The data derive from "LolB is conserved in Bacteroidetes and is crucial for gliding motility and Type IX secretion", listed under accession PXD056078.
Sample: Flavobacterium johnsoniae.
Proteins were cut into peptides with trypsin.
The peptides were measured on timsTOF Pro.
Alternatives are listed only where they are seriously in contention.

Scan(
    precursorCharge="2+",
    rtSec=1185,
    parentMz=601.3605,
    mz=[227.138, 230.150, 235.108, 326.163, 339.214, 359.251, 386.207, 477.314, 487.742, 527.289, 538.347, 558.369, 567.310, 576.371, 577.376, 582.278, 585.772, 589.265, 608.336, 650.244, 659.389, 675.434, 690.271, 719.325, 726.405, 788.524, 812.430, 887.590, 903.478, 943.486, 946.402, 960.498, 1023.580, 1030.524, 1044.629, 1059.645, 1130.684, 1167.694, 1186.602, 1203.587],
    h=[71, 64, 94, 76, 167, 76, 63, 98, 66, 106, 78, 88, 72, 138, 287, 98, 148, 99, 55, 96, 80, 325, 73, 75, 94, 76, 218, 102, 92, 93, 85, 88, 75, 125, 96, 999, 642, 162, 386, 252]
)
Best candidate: AAN[+0.9840]GVIVVTTKK (0.98)
PTMs: deamidation on N3 | Explained intensity: 42% | Cleavages seen: 6 of 11 | Stretches of unproven order: N3-G4, V8-K12
Ions assigned: y10 1059.645, y11 1130.684, y6 675.434, y5 576.371, b6 527.289, y8 887.590, y5-H2O 558.369, y7 788.524, internal-TK 230.150, b7-H2O 608.336